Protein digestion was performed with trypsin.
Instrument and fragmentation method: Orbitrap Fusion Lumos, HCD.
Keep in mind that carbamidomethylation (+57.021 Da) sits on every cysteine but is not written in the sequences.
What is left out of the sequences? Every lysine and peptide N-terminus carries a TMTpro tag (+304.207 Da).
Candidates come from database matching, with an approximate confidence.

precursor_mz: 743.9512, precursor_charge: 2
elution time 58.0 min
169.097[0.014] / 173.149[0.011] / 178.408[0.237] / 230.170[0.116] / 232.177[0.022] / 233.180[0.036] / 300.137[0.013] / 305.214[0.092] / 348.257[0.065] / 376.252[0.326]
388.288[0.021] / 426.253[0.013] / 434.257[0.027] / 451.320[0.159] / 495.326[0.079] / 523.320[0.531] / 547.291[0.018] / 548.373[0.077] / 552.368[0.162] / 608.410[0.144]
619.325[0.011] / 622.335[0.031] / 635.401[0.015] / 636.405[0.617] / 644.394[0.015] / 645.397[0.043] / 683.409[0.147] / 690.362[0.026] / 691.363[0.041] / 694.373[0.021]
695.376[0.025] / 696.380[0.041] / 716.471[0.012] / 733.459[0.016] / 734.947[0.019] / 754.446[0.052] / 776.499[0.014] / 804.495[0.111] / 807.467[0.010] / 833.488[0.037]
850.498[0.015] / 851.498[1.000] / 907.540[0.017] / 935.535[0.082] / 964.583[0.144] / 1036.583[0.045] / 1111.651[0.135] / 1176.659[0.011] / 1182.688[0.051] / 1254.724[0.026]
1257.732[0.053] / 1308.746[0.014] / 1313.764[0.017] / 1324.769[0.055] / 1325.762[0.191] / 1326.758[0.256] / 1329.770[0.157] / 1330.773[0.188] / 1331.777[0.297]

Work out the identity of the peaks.
451.320: y1+, 552.368: y2+, 683.409: y3+, 754.446: y4+, 851.498: y5+, 426.253: y5++, 964.583: y6+, 1111.651: y7+, 376.252: b1+, 523.320: b2+, 636.405: b3+, 733.459: b4+, 804.495: b5+, 935.535: b6+, 1036.583: b7+, 833.488: y5-H2O+, 348.257: a1+, 495.326: a2+, 608.410: a3+, 776.499: a5+, 907.540: a6+, 734.947: precursor-H2O++, 169.097: internal PA, 300.137: internal PAM, 305.214: tag ion

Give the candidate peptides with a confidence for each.
AFLPAMTK
Match confidence: very strong, 99%